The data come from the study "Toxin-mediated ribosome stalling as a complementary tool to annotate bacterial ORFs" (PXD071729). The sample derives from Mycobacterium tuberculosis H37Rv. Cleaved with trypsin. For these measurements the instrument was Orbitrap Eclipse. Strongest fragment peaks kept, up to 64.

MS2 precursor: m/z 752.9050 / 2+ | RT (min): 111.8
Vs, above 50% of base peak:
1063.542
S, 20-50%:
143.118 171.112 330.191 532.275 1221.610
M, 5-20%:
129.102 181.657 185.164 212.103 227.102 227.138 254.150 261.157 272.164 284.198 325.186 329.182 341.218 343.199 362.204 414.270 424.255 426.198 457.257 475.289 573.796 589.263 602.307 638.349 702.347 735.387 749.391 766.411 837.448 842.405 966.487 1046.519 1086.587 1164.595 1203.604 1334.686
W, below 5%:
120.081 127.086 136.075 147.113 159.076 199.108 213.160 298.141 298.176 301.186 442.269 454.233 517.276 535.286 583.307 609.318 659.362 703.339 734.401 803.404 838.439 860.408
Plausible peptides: {"AVIGTPEAQYITNK": "near certain"}
Mods: none; Formula: C67H109N17O22; Precursor error: +1.4 ppm; Share of listed intensity explained: 73%; Source protein: ESX-1 secretion system protein EccCa1 (eccCa1, P9WNB3); Organism: Mycobacterium tuberculosis; Neutral mass: 1503.795 Da; Stretches of unproven order: A1-V2
Peaks accounted for:
y1: 147.113
y2: 261.157
y3: 362.204
y4: 475.289
y5: 638.349
y6: 766.411
y7: 837.448
y8: 966.487
y9: 1063.542
y9 2+: 532.275
y10: 1164.595
y11: 1221.610
y12: 1334.686
b2: 171.112
b3: 284.198
b4: 341.218
b5: 442.269
y1-H2O: 129.102
y6-NH3: 749.391
y9-NH3: 1046.519
y10-H2O 2+: 573.796
y11-H2O: 1203.604
y11-H2O 2+: 602.307
b5-H2O: 424.255
a2: 143.118
a5: 414.270
internal GT: 159.076
internal VI-CO: 185.164
internal TP: 199.108
internal VI: 213.160
internal PE: 227.102
internal IGT-H2O: 254.150
internal IGT: 272.164
internal PEA: 298.141
internal ITN: 329.182
internal PEAQ: 426.198
internal PEAQY: 589.263
internal PEAQYI: 702.347
imm(Y): 136.075